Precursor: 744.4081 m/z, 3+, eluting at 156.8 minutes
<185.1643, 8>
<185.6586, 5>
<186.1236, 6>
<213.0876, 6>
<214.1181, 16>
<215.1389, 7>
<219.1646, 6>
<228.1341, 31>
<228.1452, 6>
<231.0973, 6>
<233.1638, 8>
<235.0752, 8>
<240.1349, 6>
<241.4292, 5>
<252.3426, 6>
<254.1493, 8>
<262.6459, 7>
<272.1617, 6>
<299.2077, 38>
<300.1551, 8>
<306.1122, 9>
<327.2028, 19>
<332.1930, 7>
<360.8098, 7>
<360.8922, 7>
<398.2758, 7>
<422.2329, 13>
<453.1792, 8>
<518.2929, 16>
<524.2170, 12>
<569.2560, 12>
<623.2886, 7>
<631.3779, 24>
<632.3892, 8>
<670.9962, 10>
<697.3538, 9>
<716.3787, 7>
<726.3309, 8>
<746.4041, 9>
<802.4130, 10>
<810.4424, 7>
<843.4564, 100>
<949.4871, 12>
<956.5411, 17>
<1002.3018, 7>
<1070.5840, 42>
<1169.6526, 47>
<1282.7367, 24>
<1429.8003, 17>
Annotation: 518.2929 is y5, 631.3779 is y6 +I, 746.4041 is y7 +D, 843.4564 is y8 +P, 422.2329 is y8++, 956.5411 is y9 +L, 1070.5840 is y10 +N, 1169.6526 is y11 +V, 1282.7367 is y12 +I, 1429.8003 is y13 +F, 228.1341 is b3 +LGG, 327.2028 is b4 +V, 802.4130 is b9, 949.4871 is b10 +F, 299.2077 is a4, 186.1236 is int VN-CO, 213.0876 is int PD, 214.1181 is int VN, 235.0752 is int SM[Oxidation], 306.1122 is int ASM[Oxidation], 453.1792 is int SM[Oxidation]AF, 569.2560 is int PDIGGE
Top candidate: LGGVVASM[Oxidation]AFIVNLPDIGGEKK (99%)
PTMs: oxidation on M8
Share of listed intensity explained: 71%
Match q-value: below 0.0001
Protein: Adenine phosphoribosyltransferase (apt, Q8KFM9)
Organism: Chlorobaculum tepidum
Observed mass: 2230.202 Da
Order not fixed by the main ion series: L1-G3, V5-A9, G18-K22

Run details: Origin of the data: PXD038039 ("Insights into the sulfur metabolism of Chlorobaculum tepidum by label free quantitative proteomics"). Derived from Chlorobaculum tepidum TLS. Sample details: material: whole cell lysate; time: 40 hours post incubation. Protease used: trypsin. Tandem mass spectra were obtained by HCD.